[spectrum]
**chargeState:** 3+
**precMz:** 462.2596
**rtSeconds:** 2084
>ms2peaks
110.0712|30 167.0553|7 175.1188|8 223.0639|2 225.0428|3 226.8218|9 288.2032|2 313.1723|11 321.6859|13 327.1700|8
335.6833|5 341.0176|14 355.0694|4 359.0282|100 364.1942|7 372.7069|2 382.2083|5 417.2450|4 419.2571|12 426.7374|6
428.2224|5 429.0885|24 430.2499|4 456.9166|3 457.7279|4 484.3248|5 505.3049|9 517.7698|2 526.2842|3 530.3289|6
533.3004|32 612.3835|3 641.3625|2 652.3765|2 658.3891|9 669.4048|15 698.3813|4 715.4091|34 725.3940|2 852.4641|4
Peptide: (tmtpro)-NNHGQIT(fo)IR
Confidence: very likely
Could also be: n/a
Mods: a TMTpro tag on the N-terminus and formylation on T7 | Theoretical neutral mass: 1383.7544 Da | Protein: Large ribosomal subunit protein uL2 (rplB, Q6MJ17) | Order not shown by the fragments: none
Labelled peaks: 110.0712 imm. H | 175.1188 y1 | 288.2032 y2 | 327.1700 b3-NH3²⁺ | 335.6833 b3²⁺ | 364.1942 b4²⁺ | 417.2450 y3 | 419.2571 b1 | 426.7374 y7²⁺ | 428.2224 b5²⁺ | 505.3049 a2 | 530.3289 y4 | 533.3004 b2 | 641.3625 y5-NH3 | 658.3891 y5 | 698.3813 y6-NH3 | 715.4091 y6 | 852.4641 y7

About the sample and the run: The digest was prepared with trypsin. Tandem mass spectra were obtained on Orbitrap Fusion Lumos.